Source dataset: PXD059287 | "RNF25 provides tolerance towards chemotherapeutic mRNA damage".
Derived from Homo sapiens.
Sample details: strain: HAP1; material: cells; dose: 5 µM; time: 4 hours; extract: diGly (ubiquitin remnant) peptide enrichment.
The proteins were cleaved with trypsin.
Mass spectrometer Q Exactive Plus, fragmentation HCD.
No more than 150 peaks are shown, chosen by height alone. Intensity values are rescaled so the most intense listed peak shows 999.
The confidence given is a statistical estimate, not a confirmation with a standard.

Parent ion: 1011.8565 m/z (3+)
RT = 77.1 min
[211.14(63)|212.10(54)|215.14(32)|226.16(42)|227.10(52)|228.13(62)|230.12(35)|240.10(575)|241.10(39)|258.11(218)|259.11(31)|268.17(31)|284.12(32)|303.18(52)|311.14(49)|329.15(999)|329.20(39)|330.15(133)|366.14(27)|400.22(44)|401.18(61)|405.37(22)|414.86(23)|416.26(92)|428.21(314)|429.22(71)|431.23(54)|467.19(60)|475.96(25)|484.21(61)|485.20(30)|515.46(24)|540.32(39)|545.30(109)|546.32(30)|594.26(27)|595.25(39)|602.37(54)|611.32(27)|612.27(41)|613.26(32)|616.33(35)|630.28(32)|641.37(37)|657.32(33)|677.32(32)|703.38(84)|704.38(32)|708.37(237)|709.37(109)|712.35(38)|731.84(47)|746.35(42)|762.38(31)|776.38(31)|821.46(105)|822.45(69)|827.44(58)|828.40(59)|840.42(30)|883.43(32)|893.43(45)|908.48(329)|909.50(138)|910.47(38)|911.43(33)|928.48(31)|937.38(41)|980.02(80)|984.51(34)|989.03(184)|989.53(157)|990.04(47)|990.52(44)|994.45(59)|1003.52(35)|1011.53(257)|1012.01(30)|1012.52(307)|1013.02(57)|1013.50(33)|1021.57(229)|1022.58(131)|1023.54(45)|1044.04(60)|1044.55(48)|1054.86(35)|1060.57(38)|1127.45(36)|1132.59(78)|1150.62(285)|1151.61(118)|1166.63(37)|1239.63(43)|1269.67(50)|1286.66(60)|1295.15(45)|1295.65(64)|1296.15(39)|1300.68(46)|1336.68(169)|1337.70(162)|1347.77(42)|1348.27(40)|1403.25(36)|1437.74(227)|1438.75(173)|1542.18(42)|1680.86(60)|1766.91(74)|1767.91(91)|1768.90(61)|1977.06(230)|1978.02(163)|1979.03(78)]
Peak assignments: y2 +QR (303.18), y3 +L (416.26), y4 +E (545.30), y5 +Y (708.37), y6 +L (821.46), y7 +S (908.48), y8 +L (1021.57), y9 +E (1150.62), y10 +W (1336.68), y11 +T (1437.74), y13 +SK(+114.04) (1766.91), y15 +PL (1977.06), y15++ (989.03), y20++ (1239.63), b2 +(+42.01)-SQ (258.11), b3 +A (329.15), b4 +V (428.21), b6 +QT (657.32), y9-H2O (1132.59), y15-H2O++ (980.02), y16-NH3++ (1044.55), y21-NH3++ (1295.15), b2-H2O (240.10), b3-H2O (311.14), b9-H2O (911.43), b15-H2O++ (840.42), a2 (230.12), a4 (400.22), int PL (211.14), int VQ (228.13), int WEL (429.22), int PLSK(+114.04) (540.32), int PLSK(+114.04)T (641.37), int PLSK(+114.04)TW (827.44), b2-H2O isotope (241.10), b2 isotope (259.11), b3 isotope (330.15), y5 isotope (709.37), y15++ isotope (989.53), y15++ 2nd isotope (990.04), y8 isotope (1022.58), y21-NH3++ isotope (1295.65), y21-NH3++ 2nd isotope (1296.15), y11 isotope (1438.75), y13 isotope (1767.91), y13 2nd isotope (1768.90)
Best candidate: (+42.01)-SQAVQTNGTQPLSK(+114.04)TWELSLYELQR
Certainty: 0.90
Also possible: none in contention
Chemical formula: C132H209N37O45; Share of listed intensity explained: 63%; Bond coverage: 17 of 24; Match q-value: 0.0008; Protein: E3 ubiquitin-protein ligase RING2 (RNF2, Q99496); Measured neutral mass: 3032.548 Da; Order taken from the database: S1-Q2, N7-Q10, P11-L12, S13-K14, Q24-R25